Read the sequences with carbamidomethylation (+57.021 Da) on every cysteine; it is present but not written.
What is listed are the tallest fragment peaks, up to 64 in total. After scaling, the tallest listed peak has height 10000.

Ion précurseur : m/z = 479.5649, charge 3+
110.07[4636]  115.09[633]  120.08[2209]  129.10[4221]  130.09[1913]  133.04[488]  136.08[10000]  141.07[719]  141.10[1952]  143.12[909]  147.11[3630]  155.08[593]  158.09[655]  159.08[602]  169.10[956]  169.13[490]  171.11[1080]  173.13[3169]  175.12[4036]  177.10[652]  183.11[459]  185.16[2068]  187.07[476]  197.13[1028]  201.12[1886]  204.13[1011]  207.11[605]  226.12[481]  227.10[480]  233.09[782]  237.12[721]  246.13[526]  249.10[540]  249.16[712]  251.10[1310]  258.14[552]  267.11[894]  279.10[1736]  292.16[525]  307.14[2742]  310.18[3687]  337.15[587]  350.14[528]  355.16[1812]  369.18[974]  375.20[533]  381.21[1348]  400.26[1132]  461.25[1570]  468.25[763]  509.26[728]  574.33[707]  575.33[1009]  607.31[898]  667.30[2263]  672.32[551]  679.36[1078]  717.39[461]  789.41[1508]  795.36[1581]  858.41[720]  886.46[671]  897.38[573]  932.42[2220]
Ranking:
  VLYEHQYEAER (99%)
Mods: none | Theoretical neutral mass: 1435.6732 Da | Share of listed intensity explained: 31% | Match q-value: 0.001 | Peptide ends: one end was not made by the enzyme
Annotation:
110.07,immonium H
136.08,immonium Y
158.09,y(1)-NH3
175.12,y(1)
185.16,a(2)
375.20,y(3)
667.30,y(5)
795.36,y(6)
932.42,y(7)

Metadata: The study covers Spodoptera frugiperda and Trichoplusia ni. The sample: strain: Sf21; material: cells; extract: tryptic peptides, high pH reversed-phase prefractionated; method: MaxQuant Andromeda peak list, HCD FTMS. Peptides were produced with trypsin as the protease. Where isotope peaks gave a fragment's charge, it was converted to its singly charged m/z.